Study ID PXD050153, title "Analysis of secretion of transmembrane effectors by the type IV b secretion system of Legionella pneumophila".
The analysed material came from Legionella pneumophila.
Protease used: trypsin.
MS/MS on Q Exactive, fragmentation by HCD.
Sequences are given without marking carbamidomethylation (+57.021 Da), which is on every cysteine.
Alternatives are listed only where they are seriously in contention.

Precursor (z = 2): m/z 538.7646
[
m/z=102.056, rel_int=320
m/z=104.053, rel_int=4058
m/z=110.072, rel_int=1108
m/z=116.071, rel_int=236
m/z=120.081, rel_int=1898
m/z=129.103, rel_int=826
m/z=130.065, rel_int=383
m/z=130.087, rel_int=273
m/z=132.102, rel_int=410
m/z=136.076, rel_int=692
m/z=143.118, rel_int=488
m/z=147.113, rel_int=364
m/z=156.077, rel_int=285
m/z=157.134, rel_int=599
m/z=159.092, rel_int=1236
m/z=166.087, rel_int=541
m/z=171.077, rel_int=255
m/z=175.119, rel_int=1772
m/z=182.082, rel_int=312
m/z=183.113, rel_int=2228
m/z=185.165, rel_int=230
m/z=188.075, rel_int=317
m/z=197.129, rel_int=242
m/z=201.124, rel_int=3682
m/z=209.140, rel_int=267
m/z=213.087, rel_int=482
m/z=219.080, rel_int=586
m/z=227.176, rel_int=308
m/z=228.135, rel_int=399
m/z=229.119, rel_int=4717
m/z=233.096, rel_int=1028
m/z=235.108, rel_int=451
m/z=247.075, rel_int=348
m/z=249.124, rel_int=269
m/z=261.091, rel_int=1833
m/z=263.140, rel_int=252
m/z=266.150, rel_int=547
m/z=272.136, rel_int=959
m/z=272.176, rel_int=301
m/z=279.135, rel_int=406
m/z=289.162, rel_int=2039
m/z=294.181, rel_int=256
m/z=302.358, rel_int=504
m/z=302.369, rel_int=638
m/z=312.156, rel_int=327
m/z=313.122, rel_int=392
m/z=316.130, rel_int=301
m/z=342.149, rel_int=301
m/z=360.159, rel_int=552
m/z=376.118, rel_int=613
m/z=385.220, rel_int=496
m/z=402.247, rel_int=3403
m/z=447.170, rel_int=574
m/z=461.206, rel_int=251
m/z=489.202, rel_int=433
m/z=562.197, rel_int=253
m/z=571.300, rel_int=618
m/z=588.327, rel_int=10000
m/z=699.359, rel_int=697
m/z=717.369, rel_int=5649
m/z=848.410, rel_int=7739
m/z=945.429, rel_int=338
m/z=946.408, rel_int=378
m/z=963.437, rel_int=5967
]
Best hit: LDMEWINR
Probability: 99%
PTMs: none
Chemical formula: C47H73N13O14S
Error: +2.4 ppm
Share of listed intensity explained: 78%
Bonds covered: 7 of 7
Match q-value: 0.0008
Precursor neutral mass: 1075.515 Da
Order taken from the database: none
Interpreted peaks: y4 at 588.33, y6 at 848.41, y7 at 963.44, y5 at 717.37, b2 at 229.12, imm(M) at 104.05, a2 at 201.12, y3 at 402.25, y2 at 289.16, internal ME at 261.09, y1 at 175.12, imm(W) at 159.09, internal ME-CO at 233.10, y2-NH3 at 272.14, y5-H2O at 699.36, y4-NH3 at 571.30, internal DME at 376.12, internal DM-CO at 219.08, internal MEW at 447.17, b3 at 360.16, y3-NH3 at 385.22, b4 at 489.20, internal IN at 228.14, y7-NH3 at 946.41, internal DM at 247.08, y7-H2O at 945.43, imm(E) at 102.06, internal EW at 316.13, b3-H2O at 342.15, internal DMEW at 562.20, a4 at 461.21